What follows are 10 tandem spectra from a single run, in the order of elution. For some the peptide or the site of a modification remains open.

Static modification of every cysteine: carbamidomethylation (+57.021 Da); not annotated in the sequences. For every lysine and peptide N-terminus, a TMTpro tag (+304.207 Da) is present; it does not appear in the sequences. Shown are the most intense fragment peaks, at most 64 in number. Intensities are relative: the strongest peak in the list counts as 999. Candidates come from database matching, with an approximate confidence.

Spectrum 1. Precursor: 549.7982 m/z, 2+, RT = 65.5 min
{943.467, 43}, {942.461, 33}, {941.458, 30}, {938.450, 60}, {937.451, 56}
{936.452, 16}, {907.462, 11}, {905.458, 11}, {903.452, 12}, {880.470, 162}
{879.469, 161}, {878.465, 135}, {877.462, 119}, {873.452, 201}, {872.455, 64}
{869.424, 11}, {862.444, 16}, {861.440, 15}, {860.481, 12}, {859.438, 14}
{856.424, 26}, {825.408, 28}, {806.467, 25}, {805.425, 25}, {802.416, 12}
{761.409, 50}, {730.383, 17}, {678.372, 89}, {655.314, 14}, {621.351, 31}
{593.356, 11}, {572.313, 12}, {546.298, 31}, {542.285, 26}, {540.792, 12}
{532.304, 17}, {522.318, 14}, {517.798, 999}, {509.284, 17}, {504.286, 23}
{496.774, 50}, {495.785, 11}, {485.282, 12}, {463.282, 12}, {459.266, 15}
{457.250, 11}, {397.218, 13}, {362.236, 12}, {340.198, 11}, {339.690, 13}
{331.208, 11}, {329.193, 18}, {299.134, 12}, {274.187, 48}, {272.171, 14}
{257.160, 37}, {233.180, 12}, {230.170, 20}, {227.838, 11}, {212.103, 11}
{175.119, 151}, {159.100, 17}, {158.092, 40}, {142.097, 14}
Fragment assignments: 175.119 y1, 274.187 y2, 362.236 b1, 463.282 b2, 621.351 b4, 678.372 b5, 825.408 b6, 158.092 y1-NH3, 257.160 y2-NH3, 485.282 y5-CH4SO, 572.313 y6-CH4SO, 532.304 b3-H2O, 761.409 b6-CH4SO, 860.481 b7-CH4SO, 522.318 a3, 593.356 a4, 517.798 precursor-CH4SO++, 540.792 precursor-H2O++
ID: GTSAGM(+15.99)VR [very high]
Molecular formula: C38[13C]7H80N12[15N]2O15S
Monoisotopic mass: 1097.5824 Da
Cleavages seen: 6 of 7
Source protein: Protein FAM118B (FAM118B, Q9BPY3)
Protein positions: 325-332
Organism: Homo sapiens

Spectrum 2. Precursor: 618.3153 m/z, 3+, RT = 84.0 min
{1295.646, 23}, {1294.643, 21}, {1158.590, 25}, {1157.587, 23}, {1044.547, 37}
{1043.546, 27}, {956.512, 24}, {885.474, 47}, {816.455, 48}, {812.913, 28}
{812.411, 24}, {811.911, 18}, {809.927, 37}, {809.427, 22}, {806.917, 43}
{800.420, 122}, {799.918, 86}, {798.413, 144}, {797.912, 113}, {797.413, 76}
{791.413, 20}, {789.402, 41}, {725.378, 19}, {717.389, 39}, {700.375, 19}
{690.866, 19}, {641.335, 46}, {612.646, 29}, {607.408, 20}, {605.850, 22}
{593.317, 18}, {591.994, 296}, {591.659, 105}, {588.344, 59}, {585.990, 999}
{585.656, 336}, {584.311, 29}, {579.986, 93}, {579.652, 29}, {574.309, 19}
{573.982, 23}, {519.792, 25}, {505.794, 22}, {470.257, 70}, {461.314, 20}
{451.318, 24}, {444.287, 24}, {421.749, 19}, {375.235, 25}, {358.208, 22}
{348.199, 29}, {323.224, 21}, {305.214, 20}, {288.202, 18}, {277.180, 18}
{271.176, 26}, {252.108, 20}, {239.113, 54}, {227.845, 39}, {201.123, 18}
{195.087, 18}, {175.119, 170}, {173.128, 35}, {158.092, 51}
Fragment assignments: 175.119 y1, 288.202 y2, 375.235 y3, 588.344 y5, 717.389 y6, 816.455 y7, 461.314 b1, 158.092 y1-NH3, 271.176 y2-NH3, 358.208 y3-NH3, 885.474 y8-H3PO4, 956.512 y9-H3PO4, 1043.546 y10-H3PO4, 1157.587 y11-H3PO4, 1294.643 y12-H3PO4, 348.199 b3-NH3++, 470.257 b6-H3PO4++, 519.792 b7-H3PO4++, 584.311 b8-H3PO4++, 641.335 b9-H3PO4++, 690.866 b10-H3PO4++, 585.656 precursor-H3PO4+++, 612.646 precursor-NH3+++, 305.214 intact tag, 1158.590 y11-H3PO4 M+1, 1295.646 y12-H3PO4 M+1
ID: RHNSAS(+79.97)VENVSLR [very high]
Molecular formula: C67[13C]7H127N24[15N]2O27P
Monoisotopic mass: 1851.9277 Da
Cleavages seen: 7 of 12
Source protein: Insulin receptor substrate 2 (IRS2, Q9Y4H2)
Protein positions: 1171-1183
Organism: Homo sapiens

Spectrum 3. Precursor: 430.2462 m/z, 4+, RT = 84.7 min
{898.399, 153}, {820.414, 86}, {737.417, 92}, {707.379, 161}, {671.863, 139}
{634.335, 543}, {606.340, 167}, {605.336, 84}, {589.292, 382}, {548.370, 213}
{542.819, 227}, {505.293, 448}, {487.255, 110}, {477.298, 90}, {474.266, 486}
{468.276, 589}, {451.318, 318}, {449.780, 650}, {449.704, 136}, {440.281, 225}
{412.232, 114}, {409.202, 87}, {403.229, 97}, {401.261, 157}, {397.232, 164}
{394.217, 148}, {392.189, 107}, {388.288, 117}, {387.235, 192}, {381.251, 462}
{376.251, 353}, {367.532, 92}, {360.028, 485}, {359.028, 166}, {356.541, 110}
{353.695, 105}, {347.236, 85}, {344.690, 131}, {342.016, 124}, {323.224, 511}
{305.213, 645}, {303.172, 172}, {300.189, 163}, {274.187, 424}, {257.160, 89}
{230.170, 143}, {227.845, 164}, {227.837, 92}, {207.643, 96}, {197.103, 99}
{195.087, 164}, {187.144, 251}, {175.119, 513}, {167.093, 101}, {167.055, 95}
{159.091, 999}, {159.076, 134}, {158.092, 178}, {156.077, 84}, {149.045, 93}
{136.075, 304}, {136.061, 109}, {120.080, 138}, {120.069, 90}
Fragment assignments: 451.318 y1, 548.370 y2, 381.251 y4++, 449.780 y5++, 300.189 y5+++, 542.819 y6++, 671.863 y8++, 376.251 b1, 505.293 b2, 634.335 b3, 820.414 b4, 477.298 a2, 606.340 a3, 159.091 Imm-W, 305.213 intact tag
ID: AEEWHGRPK [very high]
Molecular formula: C65[13C]14H122N18[15N]4O20
Monoisotopic mass: 1716.9557 Da
Cleavages seen: 7 of 8
Source protein: Interferon regulatory factor 2-binding protein 1 (IRF2BP1, Q8IU81)
Protein positions: 219-227
Organism: Homo sapiens

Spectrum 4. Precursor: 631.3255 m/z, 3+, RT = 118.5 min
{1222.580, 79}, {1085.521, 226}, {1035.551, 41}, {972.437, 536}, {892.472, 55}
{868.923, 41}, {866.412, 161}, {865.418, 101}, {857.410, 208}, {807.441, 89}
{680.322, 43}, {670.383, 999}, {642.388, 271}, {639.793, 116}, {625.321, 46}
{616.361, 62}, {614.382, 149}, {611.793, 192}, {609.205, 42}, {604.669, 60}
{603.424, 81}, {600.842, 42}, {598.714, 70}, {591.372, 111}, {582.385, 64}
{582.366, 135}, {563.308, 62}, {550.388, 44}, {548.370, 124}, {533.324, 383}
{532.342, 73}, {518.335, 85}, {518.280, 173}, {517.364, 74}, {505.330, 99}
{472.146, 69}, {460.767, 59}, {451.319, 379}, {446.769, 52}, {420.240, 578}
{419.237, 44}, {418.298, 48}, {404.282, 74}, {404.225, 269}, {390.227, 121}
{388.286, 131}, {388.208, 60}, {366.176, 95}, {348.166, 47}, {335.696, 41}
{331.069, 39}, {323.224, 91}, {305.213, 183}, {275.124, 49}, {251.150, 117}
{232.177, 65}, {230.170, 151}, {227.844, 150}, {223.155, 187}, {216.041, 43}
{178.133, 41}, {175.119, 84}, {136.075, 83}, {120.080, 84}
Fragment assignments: 451.319 y1, 614.382 y2, 857.410 y3, 972.437 y4, 1085.521 y5, 1222.580 y6, 611.793 y6++, 680.322 y7++, 420.240 b1, 533.324 b2, 670.383 b3, 335.696 b3++, 807.441 b4, 404.225 b4++, 460.767 b5++, 1035.551 b6, 518.280 b6++, 639.793 b7++, 505.330 a2, 642.388 a3, 625.321 precursor-H2O+++, 223.155 internal IH-CO, 251.150 internal IH, 275.124 internal HH, 366.176 internal HID, 388.208 internal IHH, 472.146 internal IDY(+79.97), 609.205 internal HIDY(+79.97), 136.075 Imm-Y, 216.041 Imm-Y(ph), 305.213 intact tag
ID: DIHHIDY(+79.97)YK [very high]
Molecular formula: C72[13C]14H129N16[15N]4O25P
Monoisotopic mass: 1890.9526 Da
Cleavages seen: 8 of 8
Source protein: Fibroblast growth factor receptor 1 (FGFR1, P11362)
Protein positions: 647-655
Organism: Homo sapiens

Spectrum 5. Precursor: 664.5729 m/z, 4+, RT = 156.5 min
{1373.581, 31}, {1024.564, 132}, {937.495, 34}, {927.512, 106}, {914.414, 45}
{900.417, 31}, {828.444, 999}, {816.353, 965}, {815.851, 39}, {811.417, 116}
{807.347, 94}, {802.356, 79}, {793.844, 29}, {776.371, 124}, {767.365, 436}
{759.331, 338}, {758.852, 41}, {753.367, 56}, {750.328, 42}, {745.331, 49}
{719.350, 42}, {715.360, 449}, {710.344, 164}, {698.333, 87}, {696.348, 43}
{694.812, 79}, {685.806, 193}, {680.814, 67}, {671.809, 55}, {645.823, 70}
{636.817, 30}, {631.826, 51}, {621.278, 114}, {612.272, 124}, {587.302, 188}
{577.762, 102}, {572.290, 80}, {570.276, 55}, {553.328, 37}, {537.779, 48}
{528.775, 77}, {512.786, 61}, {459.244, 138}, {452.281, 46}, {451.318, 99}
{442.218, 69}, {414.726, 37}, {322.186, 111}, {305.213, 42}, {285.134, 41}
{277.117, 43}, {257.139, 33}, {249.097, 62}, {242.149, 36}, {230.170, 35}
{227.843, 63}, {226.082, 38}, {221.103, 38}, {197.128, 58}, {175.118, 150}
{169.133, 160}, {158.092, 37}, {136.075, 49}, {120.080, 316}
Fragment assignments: 175.118 y1, 322.186 y2, 459.244 y3, 587.302 y4, 715.360 y5, 828.444 y6, 414.726 y6++, 927.512 y7, 1024.564 y8, 512.786 y8++, 452.281 b1, 553.328 b2, 577.762 b6++, 621.278 b7++, 694.812 b8++, 759.331 b9++, 816.353 b10++, 914.414 b12++, 158.092 y1-NH3, 442.218 y3-NH3, 570.276 y4-NH3, 698.333 y5-NH3, 811.417 y6-NH3, 528.775 b6-H3PO4++, 572.290 b7-H3PO4++, 612.272 b7-H2O++, 645.823 b8-H3PO4++, 685.806 b8-H2O++, 710.344 b9-H3PO4++, 750.328 b9-H2O++, 767.365 b10-H3PO4++, 807.347 b10-H2O++, 169.133 internal PV-CO, 197.128 internal PV, 242.149 internal LQ, 257.139 internal HF-CO, 277.117 internal FE, 285.134 internal HF, 120.080 Imm-F, 136.075 Imm-Y, 305.213 intact tag
ID: FTYRS(+79.97)DSFENPVLQQHFR [moderate]; alternatively FTYRSDS(+79.97)FENPVLQQHFR [very low]
The peaks do not settle the modification site.
Source protein: X-ray repair cross-complementing protein 6 (XRCC6, P12956)
Protein positions: 471-488
Organism: Homo sapiens

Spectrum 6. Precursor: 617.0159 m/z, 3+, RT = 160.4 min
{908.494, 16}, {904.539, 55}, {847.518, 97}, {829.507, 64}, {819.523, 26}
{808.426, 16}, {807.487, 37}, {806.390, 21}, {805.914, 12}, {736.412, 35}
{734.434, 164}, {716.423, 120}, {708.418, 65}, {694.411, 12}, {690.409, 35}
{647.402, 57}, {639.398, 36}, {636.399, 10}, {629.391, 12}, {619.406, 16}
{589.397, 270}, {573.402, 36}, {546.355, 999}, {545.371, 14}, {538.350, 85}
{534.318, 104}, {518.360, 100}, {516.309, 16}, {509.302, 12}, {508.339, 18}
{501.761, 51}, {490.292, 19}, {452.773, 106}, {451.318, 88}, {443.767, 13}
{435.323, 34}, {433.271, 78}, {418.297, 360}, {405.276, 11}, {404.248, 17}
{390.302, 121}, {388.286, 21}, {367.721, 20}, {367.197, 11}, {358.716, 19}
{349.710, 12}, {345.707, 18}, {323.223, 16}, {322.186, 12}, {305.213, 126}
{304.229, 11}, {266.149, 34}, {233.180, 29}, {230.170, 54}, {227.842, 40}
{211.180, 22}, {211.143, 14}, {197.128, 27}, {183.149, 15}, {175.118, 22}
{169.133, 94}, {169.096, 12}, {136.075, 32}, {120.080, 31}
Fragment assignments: 451.318 y1, 538.350 y2, 639.398 y3, 806.390 y4, 501.761 y6++, 433.271 b1, 534.318 b2, 647.402 b3, 734.434 b4, 847.518 b5, 708.418 y4-H3PO4, 807.487 y5-H3PO4, 404.248 y5-H3PO4++, 904.539 y6-H3PO4, 452.773 y6-H3PO4++, 516.309 b2-H2O, 629.391 b3-H2O, 716.423 b4-H2O, 829.507 b5-H2O, 405.276 a1, 619.406 a3, 819.523 a5, 305.213 intact tag
ID: QTISLPVS(+79.97)TSK [very high]
Molecular formula: C66[13C]14H140N15[15N]4O27P
Monoisotopic mass: 1848.0255 Da
Cleavages seen: 9 of 10
Source protein: Zinc finger protein 654 (ZNF654, Q8IZM8)
Protein positions: 906-916
Organism: Homo sapiens

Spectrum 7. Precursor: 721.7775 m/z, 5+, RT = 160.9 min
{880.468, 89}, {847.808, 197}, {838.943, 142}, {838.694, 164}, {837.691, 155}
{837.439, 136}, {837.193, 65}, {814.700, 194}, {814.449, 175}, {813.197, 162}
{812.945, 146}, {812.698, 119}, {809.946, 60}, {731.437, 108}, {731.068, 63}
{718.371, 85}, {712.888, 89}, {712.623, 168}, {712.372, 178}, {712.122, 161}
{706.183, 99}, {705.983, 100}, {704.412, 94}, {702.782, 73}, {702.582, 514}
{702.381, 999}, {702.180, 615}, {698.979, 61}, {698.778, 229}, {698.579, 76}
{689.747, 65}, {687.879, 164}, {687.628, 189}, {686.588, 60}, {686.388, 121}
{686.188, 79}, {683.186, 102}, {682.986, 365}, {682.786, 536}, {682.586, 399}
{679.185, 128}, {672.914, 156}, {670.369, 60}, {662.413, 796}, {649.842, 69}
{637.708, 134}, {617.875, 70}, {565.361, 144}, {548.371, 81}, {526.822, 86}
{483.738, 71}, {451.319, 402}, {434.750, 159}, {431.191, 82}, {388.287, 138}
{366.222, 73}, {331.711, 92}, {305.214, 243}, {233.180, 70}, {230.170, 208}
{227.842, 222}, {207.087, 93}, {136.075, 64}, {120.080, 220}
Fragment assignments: 451.319 y1, 565.361 y2, 662.413 y3, 331.711 y3++, 483.738 y5++, 526.822 b3++, 880.468 b14+++, 731.437 y4-H3PO4, 366.222 y4-H3PO4++, 434.750 y5-H3PO4++, 649.842 y9-H3PO4++, 617.875 b5-H2O++, 702.180 precursor-H3PO4^5, 718.371 precursor-NH3^5, 431.191 internal PAFD, 120.080 Imm-F, 305.214 intact tag, 702.381 precursor-H3PO4^5 M+1, 702.582 precursor-H3PO4^5 M+2, 702.782 precursor-H3PO4^5 M+3
ID: WKELSKEDLS(+79.97)PAFDHS(+79.97)PNK [low]; alternatively WKELS(+79.97)KEDLSPAFDHS(+79.97)PNK [low]
The peaks do not settle the modification site.
Source protein: Tyrosine-protein phosphatase non-receptor type 2 (PTPN2, P17706)
Protein positions: 289-307
Organism: Homo sapiens

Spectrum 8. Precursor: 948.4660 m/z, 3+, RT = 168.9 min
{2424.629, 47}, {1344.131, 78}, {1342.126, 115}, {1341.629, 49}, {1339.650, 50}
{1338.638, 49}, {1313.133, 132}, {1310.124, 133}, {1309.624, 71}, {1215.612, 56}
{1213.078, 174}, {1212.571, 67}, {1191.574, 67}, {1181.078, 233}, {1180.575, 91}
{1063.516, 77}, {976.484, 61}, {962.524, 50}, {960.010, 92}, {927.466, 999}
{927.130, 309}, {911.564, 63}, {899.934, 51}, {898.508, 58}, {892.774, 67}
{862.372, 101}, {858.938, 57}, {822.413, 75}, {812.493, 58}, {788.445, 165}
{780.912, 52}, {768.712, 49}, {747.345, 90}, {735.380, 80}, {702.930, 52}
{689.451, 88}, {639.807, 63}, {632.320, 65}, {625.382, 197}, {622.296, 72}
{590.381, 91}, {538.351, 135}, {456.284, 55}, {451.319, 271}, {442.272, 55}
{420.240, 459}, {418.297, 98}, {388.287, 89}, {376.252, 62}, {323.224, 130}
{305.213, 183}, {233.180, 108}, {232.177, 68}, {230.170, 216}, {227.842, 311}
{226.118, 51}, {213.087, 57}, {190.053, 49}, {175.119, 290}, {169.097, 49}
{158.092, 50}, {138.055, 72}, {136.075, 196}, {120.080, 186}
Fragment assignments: 175.119 y1, 622.296 y5, 735.380 y6, 822.413 y7, 1212.571 y18++, 420.240 b1, 632.320 b3, 747.345 b4, 862.372 b5, 858.938 b9++, 158.092 y1-NH3, 976.484 y9-CH4SO, 1063.516 y10-CH4SO, 1191.574 y11-CH4SO, 1338.638 y12-CH4SO, 1180.575 y18-CH4SO++, 927.130 precursor-CH4SO+++, 120.080 Imm-F, 305.213 intact tag, 927.466 precursor-CH4SO+++ M+1, 1181.078 y18-CH4SO++ M+1, 1213.078 y18++ M+1, 1339.650 y12-CH4SO M+1
ID: DPDDDKFFQSAM(+15.99)SICSSLR [very high]
Molecular formula: C109[13C]14H193N27[15N]4O41S2
Monoisotopic mass: 2842.3763 Da
Cleavages seen: 9 of 18
Source protein: Small ribosomal subunit protein mS39 (PTCD3, Q96EY7)
Protein positions: 409-427
Organism: Homo sapiens

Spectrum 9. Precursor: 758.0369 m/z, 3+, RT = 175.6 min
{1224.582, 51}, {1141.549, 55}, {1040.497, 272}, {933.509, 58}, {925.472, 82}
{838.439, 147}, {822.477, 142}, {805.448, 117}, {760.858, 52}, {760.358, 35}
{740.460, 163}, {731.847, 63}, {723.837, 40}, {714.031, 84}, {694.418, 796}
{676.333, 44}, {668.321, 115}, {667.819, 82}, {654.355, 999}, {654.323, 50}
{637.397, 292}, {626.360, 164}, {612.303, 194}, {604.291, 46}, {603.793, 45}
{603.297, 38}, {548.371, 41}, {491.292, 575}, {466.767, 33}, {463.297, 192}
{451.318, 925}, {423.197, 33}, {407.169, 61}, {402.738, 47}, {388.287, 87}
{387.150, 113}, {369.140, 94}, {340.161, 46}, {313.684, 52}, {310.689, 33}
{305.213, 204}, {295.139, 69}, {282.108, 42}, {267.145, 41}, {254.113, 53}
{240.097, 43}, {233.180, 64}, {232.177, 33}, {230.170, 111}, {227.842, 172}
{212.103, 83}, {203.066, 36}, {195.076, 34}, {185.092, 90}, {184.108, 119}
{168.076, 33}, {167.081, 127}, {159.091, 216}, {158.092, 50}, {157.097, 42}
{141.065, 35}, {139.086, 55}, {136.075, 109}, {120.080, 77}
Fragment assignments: 451.318 y1, 637.397 y2, 694.418 y3, 822.477 y4, 491.292 b1, 654.355 b2, 838.439 b4, 925.472 b5, 1040.497 b6, 1141.549 b7, 310.689 y2-NH3++, 805.448 y4-NH3, 933.509 y5-NH3, 1224.582 b8-H3PO4, 463.297 a1, 626.360 a2, 157.097 internal PS-CO, 167.081 internal PS-H2O, 185.092 internal PS, 203.066 internal SD, 387.150 internal PSSD, 136.075 Imm-Y, 159.091 Imm-W, 305.213 intact tag
ID: WYPSSDTT(+79.97)QQGWK [high]; alternatively WYPSSDT(+79.97)TQQGWK [very low]
The peaks do not settle the modification site.
Molecular formula: C88[13C]14H149N20[15N]4O32P
Monoisotopic mass: 2271.0858 Da
Cleavages seen: 10 of 12
Source protein: RNA-binding protein with multiple splicing 2 (RBPMS2, Q6ZRY4)
Protein positions: 192-204
Organism: Homo sapiens

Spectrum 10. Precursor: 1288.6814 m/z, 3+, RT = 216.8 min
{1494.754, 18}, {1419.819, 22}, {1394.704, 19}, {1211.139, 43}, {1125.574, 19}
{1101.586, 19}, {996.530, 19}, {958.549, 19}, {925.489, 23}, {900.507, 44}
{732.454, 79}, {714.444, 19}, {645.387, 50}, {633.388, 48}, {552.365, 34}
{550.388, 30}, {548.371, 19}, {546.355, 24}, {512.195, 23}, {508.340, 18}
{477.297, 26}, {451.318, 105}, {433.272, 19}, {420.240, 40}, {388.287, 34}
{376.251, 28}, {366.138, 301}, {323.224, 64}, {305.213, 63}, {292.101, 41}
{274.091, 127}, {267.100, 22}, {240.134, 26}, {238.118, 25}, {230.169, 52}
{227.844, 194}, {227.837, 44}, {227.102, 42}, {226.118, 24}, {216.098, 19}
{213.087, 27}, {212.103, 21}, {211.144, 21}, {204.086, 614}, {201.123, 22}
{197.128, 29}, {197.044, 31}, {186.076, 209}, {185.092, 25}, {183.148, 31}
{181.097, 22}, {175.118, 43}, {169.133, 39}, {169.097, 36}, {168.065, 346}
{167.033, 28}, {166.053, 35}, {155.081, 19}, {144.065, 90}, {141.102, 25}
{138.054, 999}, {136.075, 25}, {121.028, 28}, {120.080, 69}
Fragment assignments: 451.318 y1, 550.388 y2, 433.272 b1, 546.355 b2, 633.388 b3, 732.454 b4, 958.549 b6, 714.444 b4-H2O, 120.080 Imm-F, 305.213 intact tag
ID: QLSVPEFISLPVGTVENQQGQDIDDNWVK [high]
Molecular formula: C160[13C]14H273N39[15N]4O55
Monoisotopic mass: 3863.0238 Da
Cleavages seen: 7 of 28
Source protein: 45 kDa calcium-binding protein (SDF4, Q9BRK5)
Protein positions: 252-280
Organism: Homo sapiens

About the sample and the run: The sample was taken from Homo sapiens. The sample: method: TMTpro 18-plex, Orbitrap HCD MS2. Proteins were cut into peptides with trypsin. Ion dissociation was performed by HCD.